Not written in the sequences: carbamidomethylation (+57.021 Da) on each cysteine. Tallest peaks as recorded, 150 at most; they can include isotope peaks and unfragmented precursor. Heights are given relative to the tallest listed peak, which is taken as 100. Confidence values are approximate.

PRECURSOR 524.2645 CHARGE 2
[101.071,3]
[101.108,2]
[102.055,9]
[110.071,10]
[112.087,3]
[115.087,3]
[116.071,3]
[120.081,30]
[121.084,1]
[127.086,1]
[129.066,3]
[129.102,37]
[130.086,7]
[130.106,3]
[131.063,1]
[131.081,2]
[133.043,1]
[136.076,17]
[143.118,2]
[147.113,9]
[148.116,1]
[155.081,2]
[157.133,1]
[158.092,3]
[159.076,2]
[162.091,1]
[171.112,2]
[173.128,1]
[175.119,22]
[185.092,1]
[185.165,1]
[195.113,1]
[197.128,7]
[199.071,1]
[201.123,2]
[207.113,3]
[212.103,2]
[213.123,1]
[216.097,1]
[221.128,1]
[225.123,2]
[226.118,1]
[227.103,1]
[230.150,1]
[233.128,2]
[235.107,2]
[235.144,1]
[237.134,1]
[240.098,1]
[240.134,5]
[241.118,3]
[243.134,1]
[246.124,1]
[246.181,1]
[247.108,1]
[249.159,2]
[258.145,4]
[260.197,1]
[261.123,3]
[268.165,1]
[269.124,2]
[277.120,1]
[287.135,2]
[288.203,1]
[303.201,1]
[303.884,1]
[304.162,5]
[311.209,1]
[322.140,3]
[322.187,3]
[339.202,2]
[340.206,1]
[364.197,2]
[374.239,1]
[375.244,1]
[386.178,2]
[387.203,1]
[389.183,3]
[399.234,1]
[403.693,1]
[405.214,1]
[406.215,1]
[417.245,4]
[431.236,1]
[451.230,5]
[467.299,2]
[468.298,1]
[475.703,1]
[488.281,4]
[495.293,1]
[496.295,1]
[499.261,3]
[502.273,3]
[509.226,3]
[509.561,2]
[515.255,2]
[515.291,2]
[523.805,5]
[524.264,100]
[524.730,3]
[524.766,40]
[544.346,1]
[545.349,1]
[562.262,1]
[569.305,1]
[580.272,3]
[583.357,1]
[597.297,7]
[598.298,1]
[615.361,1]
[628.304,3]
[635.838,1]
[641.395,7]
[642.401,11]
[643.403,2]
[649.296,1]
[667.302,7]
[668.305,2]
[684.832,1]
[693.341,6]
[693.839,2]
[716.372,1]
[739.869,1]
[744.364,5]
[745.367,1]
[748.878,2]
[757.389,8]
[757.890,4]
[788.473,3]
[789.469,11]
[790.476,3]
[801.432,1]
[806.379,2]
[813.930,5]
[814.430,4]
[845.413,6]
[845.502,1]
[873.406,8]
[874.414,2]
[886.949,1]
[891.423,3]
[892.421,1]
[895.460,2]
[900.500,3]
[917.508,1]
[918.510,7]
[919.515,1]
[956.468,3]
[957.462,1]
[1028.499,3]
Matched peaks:
y1 +R: 175.12
y2 +E: 304.16
y3 +F: 451.23
y4 +E: 580.27
y5 +S: 667.30
b2 +(-17.03)-QL: 225.12
b5 +RSE: 597.30
b6 +F: 744.36
b7 +E: 873.41
y1-NH3: 158.09
y2-NH3: 287.14
y4-H2O: 562.26
y5-H2O: 649.30
y6-NH3: 806.38
y6-NH3 2+: 403.69
b2-H2O: 207.11
b3-NH3: 364.20
b4-NH3 2+: 226.12
a2: 197.13
a5: 569.31
a6: 716.37
a7: 845.41
p-H2O 2+: 515.26
p 2+: 524.26
imm. Q: 101.07
imm. E: 102.06
imm. R-NH3: 112.09
imm. F: 120.08
imm. F M+1: 121.08
p 2+ M+1: 524.77
b5 M+1: 598.30
y5 M+1: 668.31
b6 M+1: 745.37
b7 M+1: 874.41
Best candidate: (-17.03)-QLRSEFER
Probability: 99%
Mods: cyclisation to pyroglutamate on the N-terminus; Molecular formula: C45H70N14O15; Error: -0.1 ppm; Explained intensity: 48%; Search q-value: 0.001; Protein: Plectin (PLEC, Q15149); Species: Homo sapiens; Precursor neutral mass: 1046.514 Da

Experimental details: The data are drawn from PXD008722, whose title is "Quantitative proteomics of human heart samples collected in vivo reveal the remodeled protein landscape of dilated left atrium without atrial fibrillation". Source species: Homo sapiens. Sample conditions: material: right atrium biopsy; clinical group: mitral valve regurgitation; fraction: 4. Enzyme: trypsin. Fragmentation was carried out by HCD, with Q Exactive as the instrument.